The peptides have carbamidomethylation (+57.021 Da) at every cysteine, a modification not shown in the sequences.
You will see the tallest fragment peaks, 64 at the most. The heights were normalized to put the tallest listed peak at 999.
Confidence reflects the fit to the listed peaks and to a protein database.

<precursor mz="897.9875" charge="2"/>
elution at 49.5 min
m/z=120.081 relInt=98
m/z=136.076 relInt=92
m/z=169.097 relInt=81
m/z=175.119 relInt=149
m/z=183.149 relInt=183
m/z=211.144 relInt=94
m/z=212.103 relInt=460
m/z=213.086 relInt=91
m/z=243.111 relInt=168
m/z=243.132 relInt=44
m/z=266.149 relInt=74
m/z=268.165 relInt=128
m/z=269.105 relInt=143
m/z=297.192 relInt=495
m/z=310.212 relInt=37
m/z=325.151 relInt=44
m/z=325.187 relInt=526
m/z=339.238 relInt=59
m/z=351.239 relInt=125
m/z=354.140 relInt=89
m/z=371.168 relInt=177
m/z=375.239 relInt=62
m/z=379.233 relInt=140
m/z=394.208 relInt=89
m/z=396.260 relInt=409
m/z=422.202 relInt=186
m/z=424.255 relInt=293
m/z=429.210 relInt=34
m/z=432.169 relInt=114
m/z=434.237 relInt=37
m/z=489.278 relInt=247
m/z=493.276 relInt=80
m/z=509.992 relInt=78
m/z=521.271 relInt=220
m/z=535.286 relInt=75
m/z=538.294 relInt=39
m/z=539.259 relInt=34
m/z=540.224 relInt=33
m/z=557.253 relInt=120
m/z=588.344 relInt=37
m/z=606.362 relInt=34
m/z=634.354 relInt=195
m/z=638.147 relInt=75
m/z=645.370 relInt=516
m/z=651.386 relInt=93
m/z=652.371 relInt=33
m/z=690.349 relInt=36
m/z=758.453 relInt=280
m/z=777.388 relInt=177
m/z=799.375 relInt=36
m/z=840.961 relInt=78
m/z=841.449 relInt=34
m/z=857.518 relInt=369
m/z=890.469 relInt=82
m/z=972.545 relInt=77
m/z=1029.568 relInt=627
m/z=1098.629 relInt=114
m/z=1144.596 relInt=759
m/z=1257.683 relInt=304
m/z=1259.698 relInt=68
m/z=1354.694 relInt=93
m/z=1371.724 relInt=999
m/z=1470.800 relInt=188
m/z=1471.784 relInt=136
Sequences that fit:
* GGPLVNLDGDVIGVNSLR (prob. 0.99)
Modified residues: none
Chemical formula: C77H131N23O26
Precursor mass error: -1.7 ppm
Explained intensity: 72%
Protein match: Serine protease HTRA4 (HTRA4, P83105)
Taxon: Homo sapiens
Measured neutral mass: 1793.960 Da
Residues whose order the peaks leave open: S16-L17
Labelled peaks: 175.12 y1; 183.15 PL-CO internal; 211.14 PL internal; 212.10 b3; 268.17 GPL internal; 297.19 a4; 310.21 PLV internal; 325.19 b4; 375.24 y3; 396.26 a5; 424.26 b5; 489.28 y4; 521.27 b6-NH3; 538.29 b6; 588.34 y5; 634.35 b7-NH3; 645.37 y6; 651.39 b7; 758.45 y7; 840.96 y16++; 857.52 y8; 972.55 y9; 1029.57 y10; 1144.60 y11; 1257.68 y12; 1354.69 y13-NH3; 1371.72 y13; 1470.80 y14

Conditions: The specimen is from Homo sapiens. Fragmentation = HCD.